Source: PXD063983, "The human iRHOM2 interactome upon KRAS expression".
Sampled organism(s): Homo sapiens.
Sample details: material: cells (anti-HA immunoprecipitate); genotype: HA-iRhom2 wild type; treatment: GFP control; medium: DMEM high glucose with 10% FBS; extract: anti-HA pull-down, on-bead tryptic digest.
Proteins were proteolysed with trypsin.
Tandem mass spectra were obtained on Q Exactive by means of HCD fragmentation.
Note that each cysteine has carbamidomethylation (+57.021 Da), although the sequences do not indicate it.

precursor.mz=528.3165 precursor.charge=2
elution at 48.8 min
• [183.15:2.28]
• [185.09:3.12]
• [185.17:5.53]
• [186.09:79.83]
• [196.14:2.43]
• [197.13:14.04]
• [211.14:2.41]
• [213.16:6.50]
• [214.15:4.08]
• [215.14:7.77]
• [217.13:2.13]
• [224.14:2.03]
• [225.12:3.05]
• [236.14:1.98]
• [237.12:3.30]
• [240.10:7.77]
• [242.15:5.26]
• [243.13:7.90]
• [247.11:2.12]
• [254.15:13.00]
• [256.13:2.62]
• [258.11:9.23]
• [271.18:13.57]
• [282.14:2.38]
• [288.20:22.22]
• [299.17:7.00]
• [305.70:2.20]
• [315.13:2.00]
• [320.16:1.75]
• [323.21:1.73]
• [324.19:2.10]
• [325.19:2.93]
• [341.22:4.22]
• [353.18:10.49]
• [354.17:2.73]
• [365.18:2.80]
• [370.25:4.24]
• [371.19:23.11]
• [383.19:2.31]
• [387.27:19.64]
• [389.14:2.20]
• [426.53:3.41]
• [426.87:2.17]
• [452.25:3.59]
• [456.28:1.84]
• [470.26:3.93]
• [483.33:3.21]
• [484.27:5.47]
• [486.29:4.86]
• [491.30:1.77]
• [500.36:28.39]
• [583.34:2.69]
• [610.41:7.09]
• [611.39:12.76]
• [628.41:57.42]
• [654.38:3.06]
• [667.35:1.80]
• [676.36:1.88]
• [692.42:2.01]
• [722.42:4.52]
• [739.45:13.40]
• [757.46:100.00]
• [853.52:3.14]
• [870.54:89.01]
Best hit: GQIEQLVLR (confidence 99%)
Calculated monoisotopic mass: 1054.6135 Da
Error: +4.7 ppm
Intensity explained: 83%
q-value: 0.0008
Source protein: Inactive rhomboid protein 2 (RHBDF2, Q6PJF5)
Termini: one end was not made by the enzyme
What each peak is:
• [183.15:2.28] unknown
• [185.09:3.12] unknown
• [185.17:5.53] LV-28 internal
• [186.09:79.83] b2
• [196.14:2.43] unknown
• [197.13:14.04] unknown
• [211.14:2.41] unknown
• [213.16:6.50] LV internal
• [214.15:4.08] QI-28 internal
• [215.14:7.77] IE-28 internal
• [217.13:2.13] unknown
• [224.14:2.03] unknown
• [225.12:3.05] IE-18 internal
• [236.14:1.98] unknown
• [237.12:3.30] unknown
• [240.10:7.77] EQ-18 internal
• [242.15:5.26] QI internal
• [243.13:7.90] IE internal
• [247.11:2.12] unknown
• [254.15:13.00] unknown
• [256.13:2.62] unknown
• [258.11:9.23] EQ internal
• [271.18:13.57] a3
• [282.14:2.38] b3-17
• [288.20:22.22] y2
• [299.17:7.00] b3
• [305.70:2.20] unknown
• [315.13:2.00] unknown
• [320.16:1.75] unknown
• [323.21:1.73] unknown
• [324.19:2.10] unknown
• [325.19:2.93] unknown
• [341.22:4.22] QLV internal
• [353.18:10.49] QIE-18 internal
• [354.17:2.73] unknown
• [365.18:2.80] unknown
• [370.25:4.24] y3-17
• [371.19:23.11] QIE internal
• [383.19:2.31] unknown
• [387.27:19.64] y3
• [389.14:2.20] unknown
• [426.53:3.41] unknown
• [426.87:2.17] unknown
• [452.25:3.59] unknown
• [456.28:1.84] unknown
• [470.26:3.93] EQLV internal
• [483.33:3.21] y4-17
• [484.27:5.47] IEQL internal
• [486.29:4.86] unknown
• [491.30:1.77] unknown
• [500.36:28.39] y4
• [583.34:2.69] unknown
• [610.41:7.09] unknown
• [611.39:12.76] y5-17
• [628.41:57.42] y5
• [654.38:3.06] unknown
• [667.35:1.80] unknown
• [676.36:1.88] unknown
• [692.42:2.01] unknown
• [722.42:4.52] unknown
• [739.45:13.40] y6-18
• [757.46:100.00] y6
• [853.52:3.14] y7-17
• [870.54:89.01] y7